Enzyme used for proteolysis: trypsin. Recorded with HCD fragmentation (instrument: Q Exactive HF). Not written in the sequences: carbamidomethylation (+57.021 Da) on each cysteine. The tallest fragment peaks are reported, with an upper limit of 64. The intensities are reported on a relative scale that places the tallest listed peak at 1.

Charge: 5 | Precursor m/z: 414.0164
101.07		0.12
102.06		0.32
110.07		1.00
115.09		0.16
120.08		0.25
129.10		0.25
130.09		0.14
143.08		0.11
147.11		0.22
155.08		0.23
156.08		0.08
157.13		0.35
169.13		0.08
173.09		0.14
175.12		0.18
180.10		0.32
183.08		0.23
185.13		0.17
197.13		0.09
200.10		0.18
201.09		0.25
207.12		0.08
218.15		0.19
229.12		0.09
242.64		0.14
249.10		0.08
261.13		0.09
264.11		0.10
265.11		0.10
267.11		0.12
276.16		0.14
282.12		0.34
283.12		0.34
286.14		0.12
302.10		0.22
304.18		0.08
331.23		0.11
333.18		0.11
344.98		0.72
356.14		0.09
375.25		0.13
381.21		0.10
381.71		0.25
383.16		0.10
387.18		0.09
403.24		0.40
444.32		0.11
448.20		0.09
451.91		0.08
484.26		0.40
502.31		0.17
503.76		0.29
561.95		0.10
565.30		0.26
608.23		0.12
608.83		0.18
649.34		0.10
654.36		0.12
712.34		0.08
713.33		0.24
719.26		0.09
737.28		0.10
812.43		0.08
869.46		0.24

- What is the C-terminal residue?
  R = arginine.

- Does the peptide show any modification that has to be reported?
  None to report.

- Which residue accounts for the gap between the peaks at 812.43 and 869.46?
  It works out to 57.03, which fits glycine (G) (residue mass 57.02).

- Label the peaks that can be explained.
  101.07 [immonium Q], 102.06 [immonium E], 110.07 [immonium H], 157.13 [a2], 175.12 [y1], 185.13 [b2], 207.12 [y3++], 242.64 [y4++], 276.16 [y2], 451.91 [y13+++], 484.26 [y4], 503.76 [y10++], 608.83 [y12++], 654.36 [y6], 812.43 [y8], 869.46 [y9]

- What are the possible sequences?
  1) LAQAAEEHPLHGGTGIAHTR (prob. 99%)

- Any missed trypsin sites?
  Count: 0.